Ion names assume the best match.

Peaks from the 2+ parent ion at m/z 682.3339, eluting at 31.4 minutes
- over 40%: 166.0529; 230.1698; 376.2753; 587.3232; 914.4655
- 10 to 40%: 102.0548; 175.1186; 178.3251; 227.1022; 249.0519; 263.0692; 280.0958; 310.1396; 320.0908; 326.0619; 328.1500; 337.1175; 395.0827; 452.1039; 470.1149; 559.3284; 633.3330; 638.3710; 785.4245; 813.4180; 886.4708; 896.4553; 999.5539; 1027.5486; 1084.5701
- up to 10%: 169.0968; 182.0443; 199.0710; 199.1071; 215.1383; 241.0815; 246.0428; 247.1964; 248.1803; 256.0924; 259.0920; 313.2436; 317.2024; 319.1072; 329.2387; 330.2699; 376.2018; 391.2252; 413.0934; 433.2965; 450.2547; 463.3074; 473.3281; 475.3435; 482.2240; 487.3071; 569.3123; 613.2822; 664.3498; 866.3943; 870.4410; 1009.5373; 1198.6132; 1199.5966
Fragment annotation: 102.05 imm. E; 166.05 y1; 199.11 PE-CO internal; 215.14 TL internal; 227.10 PE internal; 230.17 tag ion; 263.07 y2-NH3; 280.10 y2; 310.14 PET-H2O internal; 319.11 y3-H2O; 320.09 y3-NH3; 328.15 PET internal; 337.12 y3; 559.33 a2; 569.31 b2-H2O; 587.32 b2; 785.42 a4; 813.42 b4; 886.47 a5; 896.46 b5-H2O; 914.47 b5; 999.55 a6; 1009.54 b6-H2O; 1027.55 b6; 1084.57 b7; 1198.61 b8
Putative peptide: (tmt)-EK(succ)PETLGNM(ox)
Certainty: 90%
Chemical formula: C54[13C]4H95N12[15N]O22S
Theoretical neutral mass: 1362.6540 Da
Precursor mass error: -0.5 ppm
Explained intensity: 61%
Bonds covered: 6 of 8
Protein: Large ribosomal subunit protein uL3-like (Rpl3l, E9PWZ3)
Residues: 399-407
Taxon: Mus musculus
Order taken from the database: E1-K2, P3-E4

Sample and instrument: Species of origin: Mus musculus. Proteolysis was carried out with trypsin. Data were collected on Orbitrap Fusion Lumos.